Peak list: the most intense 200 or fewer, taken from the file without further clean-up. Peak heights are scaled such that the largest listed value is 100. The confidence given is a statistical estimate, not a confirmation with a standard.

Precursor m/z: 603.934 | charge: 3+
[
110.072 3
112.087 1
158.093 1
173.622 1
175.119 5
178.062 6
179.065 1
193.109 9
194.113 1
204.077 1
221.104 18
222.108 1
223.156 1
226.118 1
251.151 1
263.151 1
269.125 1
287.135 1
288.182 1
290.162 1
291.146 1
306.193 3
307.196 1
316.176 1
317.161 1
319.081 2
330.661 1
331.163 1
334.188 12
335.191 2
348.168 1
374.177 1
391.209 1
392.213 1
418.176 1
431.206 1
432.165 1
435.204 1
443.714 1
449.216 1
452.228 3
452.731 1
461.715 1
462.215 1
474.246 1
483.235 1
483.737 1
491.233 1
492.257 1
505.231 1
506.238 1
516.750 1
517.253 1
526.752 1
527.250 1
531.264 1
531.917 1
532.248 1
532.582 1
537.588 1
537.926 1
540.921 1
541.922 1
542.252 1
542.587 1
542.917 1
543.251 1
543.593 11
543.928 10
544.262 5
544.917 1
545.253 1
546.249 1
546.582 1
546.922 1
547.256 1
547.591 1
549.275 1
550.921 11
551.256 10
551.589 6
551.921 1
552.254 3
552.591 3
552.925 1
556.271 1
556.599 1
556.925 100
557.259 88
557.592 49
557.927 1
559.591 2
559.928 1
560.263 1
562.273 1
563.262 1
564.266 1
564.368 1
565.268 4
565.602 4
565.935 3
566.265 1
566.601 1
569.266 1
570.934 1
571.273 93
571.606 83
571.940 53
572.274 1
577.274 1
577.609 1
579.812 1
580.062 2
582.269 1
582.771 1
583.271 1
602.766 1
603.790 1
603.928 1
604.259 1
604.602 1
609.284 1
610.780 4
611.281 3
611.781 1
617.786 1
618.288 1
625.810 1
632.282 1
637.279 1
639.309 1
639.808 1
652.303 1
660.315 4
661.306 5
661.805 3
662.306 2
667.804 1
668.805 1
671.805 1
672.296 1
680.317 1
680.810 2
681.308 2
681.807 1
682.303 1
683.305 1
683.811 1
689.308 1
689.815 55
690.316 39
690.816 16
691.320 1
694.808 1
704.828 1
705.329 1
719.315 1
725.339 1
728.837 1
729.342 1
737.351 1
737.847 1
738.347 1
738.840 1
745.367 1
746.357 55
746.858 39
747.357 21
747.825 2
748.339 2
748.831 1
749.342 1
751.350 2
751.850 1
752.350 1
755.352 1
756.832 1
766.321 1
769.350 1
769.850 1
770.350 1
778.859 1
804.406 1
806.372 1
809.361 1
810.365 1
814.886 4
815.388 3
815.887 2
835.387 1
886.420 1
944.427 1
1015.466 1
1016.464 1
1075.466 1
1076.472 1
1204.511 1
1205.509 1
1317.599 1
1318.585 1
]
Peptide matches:
1) T(+79.97)HLGTGMERSPGAMER: 99%
Elemental formula: C69H117N24O27PS2; Calculated monoisotopic mass: 1808.7699 Da; Explained intensity: 63%; Precursor neutral mass: 1808.780 Da
Annotated peaks: y1 at 175.119, y3 at 435.204, y4 at 506.238, y5 at 563.262, y6 at 660.315, y6++ at 330.661, y7++ at 374.177, y8++ at 452.228, y9++ at 516.750, y10++ at 582.269, y11++ at 610.780, y12++ at 661.306, y13++ at 689.815, y14++ at 746.357, y15++ at 814.886, y15+++ at 543.593, b2 at 319.081, b3 at 432.165, y1-NH3 at 158.093, y2-NH3 at 287.135, y3-NH3 at 418.176, y8-NH3 at 886.420, y8-NH3++ at 443.714, y9-NH3 at 1015.466, y12-H2O++ at 652.303, y13-H2O++ at 680.810, y13-NH3++ at 681.308, y14-H2O++ at 737.351, y14-NH3++ at 737.847, y15-NH3++ at 806.372, b2-H3PO4 at 221.104, b3-H3PO4 at 334.188, b4-H3PO4 at 391.209, b5-H3PO4 at 492.257, b6-H3PO4 at 549.275, b7-H3PO4 at 680.317, b8-H3PO4 at 809.361, b9-H3PO4++ at 483.235, b10-H3PO4++ at 526.752, b13-H3PO4++ at 639.309, b14-H3PO4++ at 704.828, b15-H3PO4++ at 769.350, precursor-H3PO4+++ at 571.273, precursor+++ at 603.928, internal-HL-CO at 223.156, internal-PGA at 226.118, internal-HL at 251.151, immonium H at 110.072, immonium R-NH3 at 112.087, b2-H3PO4 iso1 at 222.108, y6++ iso1 at 331.163, b3-H3PO4 iso1 at 335.191, b4-H3PO4 iso1 at 392.213, y8++ iso1 at 452.731, b9-H3PO4++ iso1 at 483.737, y9++ iso1 at 517.253, b10-H3PO4++ iso1 at 527.250, y15+++ iso1 at 543.928, y15+++ iso2 at 544.262, y5 iso1 at 564.266, precursor-H3PO4+++ iso1 at 571.606, precursor-H3PO4+++ iso2 at 571.940, precursor-H3PO4+++ iso3 at 572.274, y10++ iso1 at 582.771, y10++ iso2 at 583.271, precursor+++ iso1 at 604.259, precursor+++ iso2 at 604.602, y11++ iso1 at 611.281, y11++ iso2 at 611.781, b13-H3PO4++ iso1 at 639.808, y12++ iso1 at 661.805, y12++ iso2 at 662.306, y13-NH3++ iso1 at 681.807, y13-NH3++ iso2 at 682.303, y13++ iso1 at 690.316, y13++ iso2 at 690.816, y13++ iso3 at 691.320, b14-H3PO4++ iso1 at 705.329, y14-NH3++ iso1 at 738.347, y14-NH3++ iso2 at 738.840, y14++ iso1 at 746.858, y14++ iso2 at 747.357, b15-H3PO4++ iso1 at 769.850, b15-H3PO4++ iso2 at 770.350, b8-H3PO4 iso1 at 810.365, y15++ iso1 at 815.388, y15++ iso2 at 815.887, y9-NH3 iso1 at 1016.464

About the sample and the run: The sample: run type: standard; material: synthetic phosphopeptide library; library pool: 4. The sample consists of synthetic peptides.